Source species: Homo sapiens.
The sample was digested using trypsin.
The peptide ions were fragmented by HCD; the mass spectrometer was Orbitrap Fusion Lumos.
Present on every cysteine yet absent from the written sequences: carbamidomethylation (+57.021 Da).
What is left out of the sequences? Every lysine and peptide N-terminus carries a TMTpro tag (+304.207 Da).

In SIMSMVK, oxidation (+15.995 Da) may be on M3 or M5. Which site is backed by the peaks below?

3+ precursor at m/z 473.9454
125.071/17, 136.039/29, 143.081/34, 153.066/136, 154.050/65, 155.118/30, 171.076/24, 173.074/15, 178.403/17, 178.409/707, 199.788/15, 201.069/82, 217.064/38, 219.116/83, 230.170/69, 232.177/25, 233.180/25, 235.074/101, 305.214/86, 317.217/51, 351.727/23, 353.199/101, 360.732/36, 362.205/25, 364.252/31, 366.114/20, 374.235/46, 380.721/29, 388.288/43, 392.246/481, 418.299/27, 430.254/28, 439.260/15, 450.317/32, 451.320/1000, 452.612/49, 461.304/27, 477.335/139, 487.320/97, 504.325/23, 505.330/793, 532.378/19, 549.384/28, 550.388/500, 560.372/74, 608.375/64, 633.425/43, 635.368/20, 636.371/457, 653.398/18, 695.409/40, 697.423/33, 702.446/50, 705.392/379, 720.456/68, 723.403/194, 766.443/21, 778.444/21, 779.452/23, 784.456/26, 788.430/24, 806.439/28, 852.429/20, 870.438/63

The signal assigned to b3 at 636.371, y3 at 697.423 and b4 at 723.403 is compatible with M5 and not with M3. M5 carries the modification: SIMSM[Oxidation]VK.

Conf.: 99%
Identified fragments:
217.064 int SM[Oxidation]-H2O
235.074 int SM[Oxidation]
305.214 cleaved tag
364.252 a1
366.114 int MSM[Oxidation]
392.246 b1
451.320 y1
452.612 p-CH4SO^3
477.335 a2
487.320 b2-H2O
505.330 b2
532.378 y2-H2O
550.388 y2
608.375 a3
633.425 y3-CH4SO
636.371 b3
695.409 a4
697.423 y3
705.392 b4-H2O
720.456 y4-CH4SO
723.403 b4
766.443 y4-H2O
784.456 y4
806.439 b5-CH4SO
852.429 b5-H2O
870.438 b5